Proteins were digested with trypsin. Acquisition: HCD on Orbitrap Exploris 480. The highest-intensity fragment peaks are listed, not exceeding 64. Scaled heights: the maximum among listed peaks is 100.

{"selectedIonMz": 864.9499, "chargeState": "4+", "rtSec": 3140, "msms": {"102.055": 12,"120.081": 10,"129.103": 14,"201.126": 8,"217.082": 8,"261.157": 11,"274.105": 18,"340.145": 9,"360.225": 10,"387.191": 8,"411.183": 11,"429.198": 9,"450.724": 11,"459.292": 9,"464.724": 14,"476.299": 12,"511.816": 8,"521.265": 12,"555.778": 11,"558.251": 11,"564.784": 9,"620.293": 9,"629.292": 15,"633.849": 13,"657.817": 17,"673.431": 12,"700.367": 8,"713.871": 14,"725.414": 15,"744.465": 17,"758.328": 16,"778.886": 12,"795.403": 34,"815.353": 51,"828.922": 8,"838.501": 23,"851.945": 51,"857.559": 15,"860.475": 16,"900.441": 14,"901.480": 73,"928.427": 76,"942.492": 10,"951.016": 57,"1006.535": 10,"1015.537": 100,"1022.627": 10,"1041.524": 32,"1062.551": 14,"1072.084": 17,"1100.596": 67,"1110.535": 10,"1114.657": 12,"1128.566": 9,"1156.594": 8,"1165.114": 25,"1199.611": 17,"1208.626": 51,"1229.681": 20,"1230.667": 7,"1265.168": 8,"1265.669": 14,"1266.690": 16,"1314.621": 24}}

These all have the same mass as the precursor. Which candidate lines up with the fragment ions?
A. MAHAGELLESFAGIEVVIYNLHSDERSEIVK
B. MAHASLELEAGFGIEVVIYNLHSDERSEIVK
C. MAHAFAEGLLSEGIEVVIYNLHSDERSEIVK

Best fit: C
Matching b and y ions: 17 for A, 18 for B and 27 for C.

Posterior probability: 99%
Peaks accounted for:
- 102.055: imm. E
- 120.081: imm. F
- 129.103: y1-18
- 201.126: internal LS
- 217.082: internal SE
- 274.105: internal SEG
- 340.145: b3
- 387.191: internal LSEG
- 411.183: b4
- 429.198: internal EGIE
- 464.724: b9(2+)
- 521.265: b10(2+)
- 555.778: b11-18(2+)
- 558.251: b5
- 564.784: b11(2+)
- 620.293: b12-18(2+)
- 629.292: b6
- 657.817: b13(2+)
- 713.871: y12(2+)
- 758.328: b7
- 778.886: b15(2+)
- 795.403: y13(2+)
- 815.353: b8
- 851.945: y14(2+)
- 901.480: y15(2+)
- 942.492: y16-17(2+)
- 951.016: y16(2+)
- 1006.535: y17-18(2+)
- 1015.537: y17(2+)
- 1041.524: b10
- 1062.551: y9
- 1072.084: y18(2+)
- 1100.596: y19(2+)
- 1110.535: b11-18
- 1128.566: b11
- 1156.594: y20-17(2+)
- 1165.114: y20(2+)
- 1199.611: y10
- 1208.626: y21(2+)
- 1265.168: y22(2+)
- 1265.669: y22(2+) M+1
- 1314.621: b13
Likely interfering peptide: MQRPLVIIAEDVDGEALATLVVNK, charge 3, m/z 865.48; its peaks: y2 261.157, y3 360.225, y4 459.292, y6 673.431, b6 725.414, y7 744.465, b7 838.501, b9 1022.627, y11 1114.657, y12 1229.681, b11 1266.690